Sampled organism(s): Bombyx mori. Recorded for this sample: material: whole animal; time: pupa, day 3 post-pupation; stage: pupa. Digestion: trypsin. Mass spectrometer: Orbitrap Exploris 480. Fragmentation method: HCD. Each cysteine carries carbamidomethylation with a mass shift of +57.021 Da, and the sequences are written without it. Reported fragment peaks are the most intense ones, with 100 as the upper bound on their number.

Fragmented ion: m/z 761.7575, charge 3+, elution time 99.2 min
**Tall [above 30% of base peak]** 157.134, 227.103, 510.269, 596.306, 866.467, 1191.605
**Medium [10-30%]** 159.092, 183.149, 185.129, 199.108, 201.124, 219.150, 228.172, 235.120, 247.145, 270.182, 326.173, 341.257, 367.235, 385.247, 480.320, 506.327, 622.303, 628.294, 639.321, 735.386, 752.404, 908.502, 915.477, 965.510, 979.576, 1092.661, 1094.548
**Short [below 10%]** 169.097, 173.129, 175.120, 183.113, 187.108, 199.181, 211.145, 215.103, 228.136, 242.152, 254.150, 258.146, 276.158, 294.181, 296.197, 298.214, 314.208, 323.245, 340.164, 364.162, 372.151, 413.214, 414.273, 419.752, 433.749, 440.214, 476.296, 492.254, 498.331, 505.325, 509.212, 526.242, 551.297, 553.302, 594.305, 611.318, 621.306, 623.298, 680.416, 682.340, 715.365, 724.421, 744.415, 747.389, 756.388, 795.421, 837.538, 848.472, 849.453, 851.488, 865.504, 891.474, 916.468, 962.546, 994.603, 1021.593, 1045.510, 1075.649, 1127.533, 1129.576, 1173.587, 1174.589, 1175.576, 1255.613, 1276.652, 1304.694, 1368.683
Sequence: VKLPAGNWLIPEVNLEPHEK
Certainty: 0.99
Other possibilities: nothing close
Modifications: none
Matched intensity: 55%
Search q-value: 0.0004
Residues the ladder does not order: V1-K2, P4-N7, V13-N14, E19-K20
Explained peaks: 276.158 -> y2, 413.214 -> y3, 510.269 -> y4, 639.321 -> y5, 752.404 -> y6, 965.510 -> y8, 1094.548 -> y9, 1191.605 -> y10, 596.306 -> y10++, 1304.694 -> y11, 228.172 -> b2, 341.257 -> b3, 680.416 -> b7, 433.749 -> b8++, 979.576 -> b9, 1092.661 -> b10, 258.146 -> y2-H2O, 492.254 -> y4-H2O, 621.306 -> y5-H2O, 1173.587 -> y10-H2O, 1174.589 -> y10-NH3, 211.145 -> b2-NH3, 323.245 -> b3-H2O, 848.472 -> b8-H2O, 849.453 -> b8-NH3, 962.546 -> b9-NH3, 1075.649 -> b10-NH3, 169.097 -> int PA, 199.108 -> int PE-CO, 227.103 -> int PE, 228.136 -> int NL, 235.120 -> int PH, 326.173 -> int PEV, 340.164 -> int PAGN, 364.162 -> int EPH, 440.214 -> int PEVN, 526.242 -> int PAGNW, 553.302 -> int PEVNL, 682.340 -> int PEVNLE, 159.092 -> immonium W